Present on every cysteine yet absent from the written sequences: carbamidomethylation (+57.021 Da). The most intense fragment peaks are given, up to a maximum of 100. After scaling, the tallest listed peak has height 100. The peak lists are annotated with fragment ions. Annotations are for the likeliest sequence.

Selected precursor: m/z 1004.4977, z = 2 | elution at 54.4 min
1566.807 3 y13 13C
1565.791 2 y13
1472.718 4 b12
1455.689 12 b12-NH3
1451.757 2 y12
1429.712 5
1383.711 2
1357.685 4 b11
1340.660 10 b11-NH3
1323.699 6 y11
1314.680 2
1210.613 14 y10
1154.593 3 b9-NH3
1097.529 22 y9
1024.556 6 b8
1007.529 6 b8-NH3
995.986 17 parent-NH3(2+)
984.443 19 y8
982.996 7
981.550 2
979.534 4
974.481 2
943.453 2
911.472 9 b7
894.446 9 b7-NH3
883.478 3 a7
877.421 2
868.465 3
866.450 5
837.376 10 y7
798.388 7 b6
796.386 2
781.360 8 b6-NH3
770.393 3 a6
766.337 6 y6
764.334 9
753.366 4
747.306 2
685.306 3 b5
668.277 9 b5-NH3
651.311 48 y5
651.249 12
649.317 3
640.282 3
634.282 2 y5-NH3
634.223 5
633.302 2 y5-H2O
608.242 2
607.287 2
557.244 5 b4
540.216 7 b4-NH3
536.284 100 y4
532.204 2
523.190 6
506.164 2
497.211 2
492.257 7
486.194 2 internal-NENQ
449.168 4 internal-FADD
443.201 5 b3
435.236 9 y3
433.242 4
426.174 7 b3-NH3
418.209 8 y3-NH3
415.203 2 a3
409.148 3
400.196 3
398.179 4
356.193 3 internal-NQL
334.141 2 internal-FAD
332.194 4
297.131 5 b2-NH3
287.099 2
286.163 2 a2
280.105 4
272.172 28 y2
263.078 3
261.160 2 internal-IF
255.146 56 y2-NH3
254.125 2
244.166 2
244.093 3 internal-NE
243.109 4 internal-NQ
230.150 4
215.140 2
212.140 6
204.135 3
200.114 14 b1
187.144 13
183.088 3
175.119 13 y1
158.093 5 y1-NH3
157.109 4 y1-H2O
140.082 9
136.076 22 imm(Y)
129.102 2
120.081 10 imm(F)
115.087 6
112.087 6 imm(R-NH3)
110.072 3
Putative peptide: [Carbamyl]-RNENQLIIFADDTYPR, probability 99%
Modified residues: carbamylation on the N-terminus | Elemental formula: C87H134N26O29 | Error: -0.1 ppm | Cleavages seen: 14 of 15 | Taxon: Homo sapiens | Observed mass: 2006.981 Da | Order not fixed by the main ion series: N2-E3

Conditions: In terms of species, the sample is from Homo sapiens. Digested with trypsin. Fragmentation type: HCD.